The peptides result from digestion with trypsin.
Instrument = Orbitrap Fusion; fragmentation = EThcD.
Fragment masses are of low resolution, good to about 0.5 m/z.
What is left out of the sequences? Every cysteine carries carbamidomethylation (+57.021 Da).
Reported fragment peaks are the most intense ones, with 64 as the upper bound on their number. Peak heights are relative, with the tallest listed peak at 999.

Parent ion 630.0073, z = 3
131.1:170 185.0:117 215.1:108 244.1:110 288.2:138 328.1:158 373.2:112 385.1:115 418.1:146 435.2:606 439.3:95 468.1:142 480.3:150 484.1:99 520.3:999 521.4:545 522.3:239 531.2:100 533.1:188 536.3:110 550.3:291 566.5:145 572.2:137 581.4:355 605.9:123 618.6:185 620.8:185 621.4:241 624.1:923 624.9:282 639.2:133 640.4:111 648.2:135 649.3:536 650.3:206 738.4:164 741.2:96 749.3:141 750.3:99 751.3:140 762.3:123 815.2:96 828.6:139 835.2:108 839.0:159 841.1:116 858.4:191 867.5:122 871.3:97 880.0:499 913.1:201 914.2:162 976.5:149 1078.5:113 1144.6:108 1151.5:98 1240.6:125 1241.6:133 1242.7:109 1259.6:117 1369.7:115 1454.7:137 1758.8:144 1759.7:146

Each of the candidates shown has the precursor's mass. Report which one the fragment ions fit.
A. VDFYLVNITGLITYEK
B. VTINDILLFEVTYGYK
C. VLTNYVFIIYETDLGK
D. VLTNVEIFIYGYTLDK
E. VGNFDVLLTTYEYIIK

E (VGNFDVLLTTYEYIIK). The b, y, c and z ion matches total 6 for A, 2 for B, 4 for C, 3 for D and 22 for E.

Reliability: 99%
Peaks accounted for: 520.3 = z4; 624.1 = prec-18(3+); 435.2 = c4; 649.3 = c6 or z5; 550.3 = c5; 858.4 = b8 or z14(2+); 533.1 = b5; 620.8 = z10(2+); 131.1 = z1; 480.3 = b9(2+); 976.5 = c9; 418.1 = b4; 1758.8 = c15; 828.6 = y6; 288.2 = c3; 1454.7 = z12; 1240.6 = c11 or z10; 762.3 = c7; 1369.7 = c12; 373.2 = y3; 244.1 = z2; 536.3 = y4